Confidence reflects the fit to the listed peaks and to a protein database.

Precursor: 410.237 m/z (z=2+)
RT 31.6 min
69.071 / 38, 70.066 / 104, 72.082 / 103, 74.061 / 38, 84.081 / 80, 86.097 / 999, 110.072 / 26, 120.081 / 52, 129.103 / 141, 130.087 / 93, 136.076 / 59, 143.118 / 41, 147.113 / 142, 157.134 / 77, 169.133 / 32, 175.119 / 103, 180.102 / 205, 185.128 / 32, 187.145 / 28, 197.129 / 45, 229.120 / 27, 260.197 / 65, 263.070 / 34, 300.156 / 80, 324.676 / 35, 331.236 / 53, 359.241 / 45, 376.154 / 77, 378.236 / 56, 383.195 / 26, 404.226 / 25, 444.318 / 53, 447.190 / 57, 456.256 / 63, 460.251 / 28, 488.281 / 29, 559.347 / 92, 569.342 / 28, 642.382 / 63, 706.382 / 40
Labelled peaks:
- imm L/I, 86.097
- y1, 147.113
- y1-H2O, 129.103
- y1-NH3, 130.087
- y5, 559.347
- imm K-NH3, 84.081
- internal DLA, 300.156
- b3, 376.154
- internal LA-CO, 157.134
- y2, 260.197
- y6-CH4SO, 642.382
- internal M(ox)DLA, 447.190
- precursor-CH4SO^2, 378.236
- y4, 444.318
- y3, 331.236
- b2-CH4SO, 197.129
- y6, 706.382
- internal M(ox)D, 263.070
- internal LA, 185.128
- internal DL, 229.120
Leading candidate: IM(ox)DLALK
Match probability: 99%
Not ruled out: -
Modified residues: oxidation on M2; Explained intensity: 68%; Bond coverage: 6 of 6; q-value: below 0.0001; Protein match: Propionyl-CoA carboxylase beta chain (PCCase) (Propanoyl-CoA:carbon dioxide ligase) (pcc, Q0RRE6); Precursor neutral mass: 818.459 Da; Order not fixed by the main ion series: none
Looks chimeric with: GRELIATELAR (3+), giving y1 175.119, y3 359.241, b4 456.256, y4 488.281, b5 569.342

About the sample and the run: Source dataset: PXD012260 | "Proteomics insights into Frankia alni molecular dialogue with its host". Sample source (organism): Frankia alni ACN14a. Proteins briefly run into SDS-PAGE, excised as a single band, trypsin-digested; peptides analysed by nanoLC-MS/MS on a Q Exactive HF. The sample: strain: ACN14a. Protease for the digest: trypsin.